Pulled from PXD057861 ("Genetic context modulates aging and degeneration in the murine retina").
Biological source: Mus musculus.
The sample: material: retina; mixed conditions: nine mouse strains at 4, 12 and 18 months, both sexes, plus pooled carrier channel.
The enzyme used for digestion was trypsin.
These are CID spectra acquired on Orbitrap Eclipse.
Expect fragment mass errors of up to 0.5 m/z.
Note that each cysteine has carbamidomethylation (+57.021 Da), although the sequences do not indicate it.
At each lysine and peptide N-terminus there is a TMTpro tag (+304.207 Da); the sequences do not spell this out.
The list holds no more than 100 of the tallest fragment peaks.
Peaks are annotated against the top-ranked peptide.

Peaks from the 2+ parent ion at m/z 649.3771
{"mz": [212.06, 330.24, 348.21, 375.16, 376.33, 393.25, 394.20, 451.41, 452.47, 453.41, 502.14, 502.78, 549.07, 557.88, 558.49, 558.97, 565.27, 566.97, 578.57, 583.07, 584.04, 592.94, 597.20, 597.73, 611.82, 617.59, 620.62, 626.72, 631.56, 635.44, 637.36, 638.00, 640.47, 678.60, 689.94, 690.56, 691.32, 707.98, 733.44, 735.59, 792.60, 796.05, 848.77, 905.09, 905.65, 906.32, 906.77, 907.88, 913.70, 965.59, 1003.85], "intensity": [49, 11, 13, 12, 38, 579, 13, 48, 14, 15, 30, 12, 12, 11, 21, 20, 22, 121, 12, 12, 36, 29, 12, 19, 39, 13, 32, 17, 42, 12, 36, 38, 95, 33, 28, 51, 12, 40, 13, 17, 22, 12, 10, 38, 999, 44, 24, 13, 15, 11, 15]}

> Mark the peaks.
393.25 y3 +PNY, 565.27 b2 +LF, 678.60 b3 +I, 792.60 b5 +GG, 905.65 b6 +L, 376.33 y3-NH3, 640.47 parent-H2O++, 394.20 y3 isotope

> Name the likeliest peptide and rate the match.
LFIGGLPNY, very high, 98%

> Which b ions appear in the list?
b2, b3, b5 and b6.

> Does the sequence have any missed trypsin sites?
Missed sites: 0.

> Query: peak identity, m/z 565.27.
The signal at m/z 565.27 is annotated b2: the first 2 residues (LF), charge 1+.